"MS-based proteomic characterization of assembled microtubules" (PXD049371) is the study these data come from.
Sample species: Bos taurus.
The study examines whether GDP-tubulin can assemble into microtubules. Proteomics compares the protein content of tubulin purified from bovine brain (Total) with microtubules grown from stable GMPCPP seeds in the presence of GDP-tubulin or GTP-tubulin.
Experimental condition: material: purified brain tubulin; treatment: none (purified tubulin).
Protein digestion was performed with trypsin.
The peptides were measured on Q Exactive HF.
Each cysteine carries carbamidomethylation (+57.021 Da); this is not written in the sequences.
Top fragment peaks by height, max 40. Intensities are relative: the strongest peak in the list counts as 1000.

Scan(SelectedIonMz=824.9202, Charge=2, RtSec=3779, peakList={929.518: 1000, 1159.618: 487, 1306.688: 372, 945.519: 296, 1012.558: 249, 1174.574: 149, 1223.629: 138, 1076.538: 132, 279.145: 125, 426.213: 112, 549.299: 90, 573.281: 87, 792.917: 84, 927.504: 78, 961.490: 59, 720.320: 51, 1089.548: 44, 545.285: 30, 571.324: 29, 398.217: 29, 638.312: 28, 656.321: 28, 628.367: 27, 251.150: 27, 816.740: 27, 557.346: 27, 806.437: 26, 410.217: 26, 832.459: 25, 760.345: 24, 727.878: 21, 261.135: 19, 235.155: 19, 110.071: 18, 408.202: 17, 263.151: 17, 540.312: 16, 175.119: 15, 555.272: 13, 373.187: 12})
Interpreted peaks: 175.119 [y(1)] | 557.346 [y(5)] | 628.367 [y(6)] | 832.459 [y(8)] | 929.518 [y(9)] | 1076.538 [y(10)] | 1223.629 [y(11)] | 279.145 [b(2)] | 426.213 [b(3)] | 573.281 [b(4)] | 720.320 [b(5)] | 540.312 [y(5)-NH3] | 1012.558 [y(10)-CH4SO] | 1159.618 [y(11)-CH4SO] | 1306.688 [y(12)-CH4SO] | 261.135 [b(2)-H2O] | 408.202 [b(3)-H2O] | 555.272 [b(4)-H2O] | 656.321 [b(5)-CH4SO] | 251.150 [a(2)] | 398.217 [a(3)] | 545.285 [a(4)] | 792.917 [precursor-CH4SO++] | 373.187 [PGFA internal] | 110.071 [immonium H]
Plausible peptides:
  [Formyl]-LHFFM[Oxidation]PGFAPLTAR (confidence 0.80)
  another sequence or form (confidence 0.20)
Measured neutral mass: 1647.826 Da